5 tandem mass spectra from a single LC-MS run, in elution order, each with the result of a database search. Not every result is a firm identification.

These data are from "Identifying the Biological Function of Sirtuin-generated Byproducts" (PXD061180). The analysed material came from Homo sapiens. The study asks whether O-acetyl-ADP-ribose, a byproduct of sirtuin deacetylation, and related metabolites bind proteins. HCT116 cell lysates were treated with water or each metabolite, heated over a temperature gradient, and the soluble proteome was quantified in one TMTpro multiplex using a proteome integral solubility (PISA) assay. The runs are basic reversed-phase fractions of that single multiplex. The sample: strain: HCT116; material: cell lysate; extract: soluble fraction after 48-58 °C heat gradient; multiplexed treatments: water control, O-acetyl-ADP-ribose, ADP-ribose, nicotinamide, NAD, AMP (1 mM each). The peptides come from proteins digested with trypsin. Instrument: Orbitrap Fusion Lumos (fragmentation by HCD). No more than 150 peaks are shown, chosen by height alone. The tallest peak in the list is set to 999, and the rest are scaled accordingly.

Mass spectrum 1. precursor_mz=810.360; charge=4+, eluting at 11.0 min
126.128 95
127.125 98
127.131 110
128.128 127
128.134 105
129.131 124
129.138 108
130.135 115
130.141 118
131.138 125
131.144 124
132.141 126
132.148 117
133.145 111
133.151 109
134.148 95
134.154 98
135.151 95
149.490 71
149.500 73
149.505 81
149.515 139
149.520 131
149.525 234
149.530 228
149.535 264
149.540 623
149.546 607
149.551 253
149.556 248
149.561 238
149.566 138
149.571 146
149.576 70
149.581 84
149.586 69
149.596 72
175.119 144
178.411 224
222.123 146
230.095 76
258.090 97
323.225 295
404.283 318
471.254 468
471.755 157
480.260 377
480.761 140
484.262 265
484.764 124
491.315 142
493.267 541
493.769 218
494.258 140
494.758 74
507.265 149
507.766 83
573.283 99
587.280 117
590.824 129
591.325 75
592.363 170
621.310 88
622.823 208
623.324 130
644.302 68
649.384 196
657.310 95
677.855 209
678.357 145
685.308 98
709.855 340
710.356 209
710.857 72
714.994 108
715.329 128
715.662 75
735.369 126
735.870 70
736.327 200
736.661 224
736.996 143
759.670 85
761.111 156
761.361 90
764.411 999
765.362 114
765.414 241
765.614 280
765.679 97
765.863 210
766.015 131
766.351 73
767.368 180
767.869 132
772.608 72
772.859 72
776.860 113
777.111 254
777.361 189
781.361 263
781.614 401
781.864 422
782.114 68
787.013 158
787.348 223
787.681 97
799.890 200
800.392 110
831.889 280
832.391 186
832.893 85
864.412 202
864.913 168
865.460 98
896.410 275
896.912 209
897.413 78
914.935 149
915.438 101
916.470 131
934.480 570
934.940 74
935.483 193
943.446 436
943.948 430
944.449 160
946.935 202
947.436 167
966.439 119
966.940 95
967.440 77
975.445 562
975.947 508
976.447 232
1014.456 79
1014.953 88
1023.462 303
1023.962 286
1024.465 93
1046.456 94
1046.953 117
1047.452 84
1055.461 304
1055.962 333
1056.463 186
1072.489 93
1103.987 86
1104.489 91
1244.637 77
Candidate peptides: not identified

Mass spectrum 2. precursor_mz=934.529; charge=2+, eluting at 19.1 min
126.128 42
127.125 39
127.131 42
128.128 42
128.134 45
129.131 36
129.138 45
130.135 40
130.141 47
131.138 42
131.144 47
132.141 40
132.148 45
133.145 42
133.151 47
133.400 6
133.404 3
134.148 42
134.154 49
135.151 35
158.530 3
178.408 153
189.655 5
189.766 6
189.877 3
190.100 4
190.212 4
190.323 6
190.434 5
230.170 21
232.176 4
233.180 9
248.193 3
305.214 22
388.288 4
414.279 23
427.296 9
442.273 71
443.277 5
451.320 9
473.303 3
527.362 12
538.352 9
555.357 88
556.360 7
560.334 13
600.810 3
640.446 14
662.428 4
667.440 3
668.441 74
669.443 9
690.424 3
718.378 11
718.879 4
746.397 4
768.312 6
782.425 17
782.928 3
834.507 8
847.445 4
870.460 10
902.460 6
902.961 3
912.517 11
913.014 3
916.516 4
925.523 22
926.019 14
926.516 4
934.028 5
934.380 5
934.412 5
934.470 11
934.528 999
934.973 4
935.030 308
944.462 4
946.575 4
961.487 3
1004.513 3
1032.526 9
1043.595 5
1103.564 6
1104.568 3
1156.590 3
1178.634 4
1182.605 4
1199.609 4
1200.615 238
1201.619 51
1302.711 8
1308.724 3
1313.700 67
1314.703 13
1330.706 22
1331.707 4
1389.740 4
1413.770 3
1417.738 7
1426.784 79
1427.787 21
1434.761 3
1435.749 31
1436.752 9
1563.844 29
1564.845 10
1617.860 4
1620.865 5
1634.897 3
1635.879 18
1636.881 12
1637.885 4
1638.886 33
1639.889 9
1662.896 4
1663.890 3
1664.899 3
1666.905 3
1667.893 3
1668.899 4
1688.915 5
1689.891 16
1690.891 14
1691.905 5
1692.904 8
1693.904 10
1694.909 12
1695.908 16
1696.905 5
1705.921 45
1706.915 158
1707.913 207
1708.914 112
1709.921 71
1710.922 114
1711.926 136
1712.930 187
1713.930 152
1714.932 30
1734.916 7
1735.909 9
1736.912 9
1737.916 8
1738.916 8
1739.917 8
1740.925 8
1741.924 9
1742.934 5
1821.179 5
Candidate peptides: none found

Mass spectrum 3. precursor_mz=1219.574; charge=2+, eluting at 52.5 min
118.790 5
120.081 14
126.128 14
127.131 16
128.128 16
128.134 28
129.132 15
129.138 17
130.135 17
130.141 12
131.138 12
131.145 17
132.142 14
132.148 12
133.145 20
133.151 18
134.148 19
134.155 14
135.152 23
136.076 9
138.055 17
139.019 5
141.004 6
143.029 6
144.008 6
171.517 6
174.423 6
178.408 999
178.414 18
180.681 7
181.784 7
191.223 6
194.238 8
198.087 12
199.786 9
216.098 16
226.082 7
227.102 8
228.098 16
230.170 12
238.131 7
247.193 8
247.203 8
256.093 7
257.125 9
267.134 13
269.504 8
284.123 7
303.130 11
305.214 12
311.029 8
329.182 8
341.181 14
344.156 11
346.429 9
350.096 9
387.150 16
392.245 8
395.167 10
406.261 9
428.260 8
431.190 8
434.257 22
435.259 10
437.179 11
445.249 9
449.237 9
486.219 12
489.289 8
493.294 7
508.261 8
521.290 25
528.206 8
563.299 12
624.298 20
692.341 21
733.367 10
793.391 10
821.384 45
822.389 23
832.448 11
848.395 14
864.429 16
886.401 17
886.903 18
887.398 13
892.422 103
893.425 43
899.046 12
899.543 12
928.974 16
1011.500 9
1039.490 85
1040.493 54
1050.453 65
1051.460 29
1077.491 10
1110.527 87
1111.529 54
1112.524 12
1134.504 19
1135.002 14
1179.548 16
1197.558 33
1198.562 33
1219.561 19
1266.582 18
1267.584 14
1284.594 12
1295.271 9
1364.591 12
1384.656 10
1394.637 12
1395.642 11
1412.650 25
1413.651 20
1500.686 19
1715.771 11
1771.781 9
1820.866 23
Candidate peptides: unidentified

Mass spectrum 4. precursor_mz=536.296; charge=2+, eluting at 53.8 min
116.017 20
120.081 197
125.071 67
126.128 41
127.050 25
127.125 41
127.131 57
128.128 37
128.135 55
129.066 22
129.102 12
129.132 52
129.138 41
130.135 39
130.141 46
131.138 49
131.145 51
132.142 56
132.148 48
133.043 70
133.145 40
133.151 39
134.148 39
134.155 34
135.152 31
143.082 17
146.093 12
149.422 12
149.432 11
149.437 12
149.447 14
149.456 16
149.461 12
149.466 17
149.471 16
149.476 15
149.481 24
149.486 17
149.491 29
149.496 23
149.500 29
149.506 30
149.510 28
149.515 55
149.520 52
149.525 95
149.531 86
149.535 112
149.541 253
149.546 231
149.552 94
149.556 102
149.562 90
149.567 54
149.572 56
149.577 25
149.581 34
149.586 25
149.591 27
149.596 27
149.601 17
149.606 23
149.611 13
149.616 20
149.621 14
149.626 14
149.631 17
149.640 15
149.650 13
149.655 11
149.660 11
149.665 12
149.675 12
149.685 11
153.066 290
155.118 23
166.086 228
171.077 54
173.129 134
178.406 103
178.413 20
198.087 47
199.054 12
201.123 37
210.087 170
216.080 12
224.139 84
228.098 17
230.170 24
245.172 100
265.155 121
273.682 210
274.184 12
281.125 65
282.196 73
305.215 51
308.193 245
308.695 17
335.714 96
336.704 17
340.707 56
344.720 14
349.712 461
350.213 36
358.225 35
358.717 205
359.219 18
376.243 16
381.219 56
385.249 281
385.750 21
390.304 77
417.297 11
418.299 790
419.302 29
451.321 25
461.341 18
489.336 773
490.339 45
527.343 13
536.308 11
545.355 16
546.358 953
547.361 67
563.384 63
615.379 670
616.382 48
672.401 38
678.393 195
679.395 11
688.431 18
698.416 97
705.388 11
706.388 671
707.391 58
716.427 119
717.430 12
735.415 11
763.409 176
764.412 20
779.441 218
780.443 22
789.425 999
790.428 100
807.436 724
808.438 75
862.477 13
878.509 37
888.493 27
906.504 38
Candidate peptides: no confident match

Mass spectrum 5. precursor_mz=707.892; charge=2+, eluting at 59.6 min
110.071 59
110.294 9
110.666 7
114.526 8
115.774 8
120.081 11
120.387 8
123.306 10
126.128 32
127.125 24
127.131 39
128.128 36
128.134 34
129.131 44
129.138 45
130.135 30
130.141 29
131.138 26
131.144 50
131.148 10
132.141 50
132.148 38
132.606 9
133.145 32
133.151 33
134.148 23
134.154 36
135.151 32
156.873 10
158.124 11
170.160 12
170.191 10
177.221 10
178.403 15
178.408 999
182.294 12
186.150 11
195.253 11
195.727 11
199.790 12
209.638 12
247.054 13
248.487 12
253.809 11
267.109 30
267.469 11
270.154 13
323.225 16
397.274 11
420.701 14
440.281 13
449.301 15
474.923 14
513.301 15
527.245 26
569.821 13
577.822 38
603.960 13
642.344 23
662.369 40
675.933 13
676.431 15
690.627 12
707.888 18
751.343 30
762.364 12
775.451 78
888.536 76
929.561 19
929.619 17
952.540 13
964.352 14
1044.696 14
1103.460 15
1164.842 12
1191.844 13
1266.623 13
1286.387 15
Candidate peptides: no reliable match